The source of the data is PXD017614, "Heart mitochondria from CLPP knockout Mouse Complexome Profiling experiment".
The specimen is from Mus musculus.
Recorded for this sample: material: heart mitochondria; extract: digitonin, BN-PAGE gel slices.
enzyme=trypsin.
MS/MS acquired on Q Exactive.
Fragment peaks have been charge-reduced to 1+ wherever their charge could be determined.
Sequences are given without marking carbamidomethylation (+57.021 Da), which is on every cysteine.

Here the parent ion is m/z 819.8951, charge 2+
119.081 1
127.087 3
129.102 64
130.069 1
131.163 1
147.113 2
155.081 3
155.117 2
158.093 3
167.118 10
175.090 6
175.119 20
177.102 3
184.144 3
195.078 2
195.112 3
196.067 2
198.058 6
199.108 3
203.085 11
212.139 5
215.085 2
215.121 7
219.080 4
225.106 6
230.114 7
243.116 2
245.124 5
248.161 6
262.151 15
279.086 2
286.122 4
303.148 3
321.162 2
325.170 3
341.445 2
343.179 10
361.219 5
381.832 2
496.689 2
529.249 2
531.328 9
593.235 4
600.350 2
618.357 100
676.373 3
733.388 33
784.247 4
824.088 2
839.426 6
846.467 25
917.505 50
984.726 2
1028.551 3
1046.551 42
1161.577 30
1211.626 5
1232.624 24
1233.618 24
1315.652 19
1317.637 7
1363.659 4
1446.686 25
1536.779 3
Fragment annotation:
618.357: y6
917.505: y9
1046.551: y10
733.388: y7
1161.577: y11
846.467: y8
1446.686: y14-CH4SO
1233.618: y12 iso1
1232.624: y12
175.119: y1
1315.652: y13-CH4SO
262.151: y2
343.179: b3-CH4SO
531.328: y5
245.124: y2-NH3
361.219: y3
219.080: int. M[Oxidation]A
593.235: b5
158.093: y1-NH3
600.350: y6-H2O
279.086: int. MM[Oxidation]
243.116: b2-NH3
Top hit: KMM[Oxidation]ADEALDSGLVSR
Est. probability: 0.60
Close rivals: KM[Oxidation]MADEALDSGLVSR - 0.35
The peaks do not settle the modification site.
From protein: Delta(3,5)-Delta(2,4)-dienoyl-CoA isomerase, mitochondrial (Ech1, O35459)
Measured neutral mass: 1637.776 Da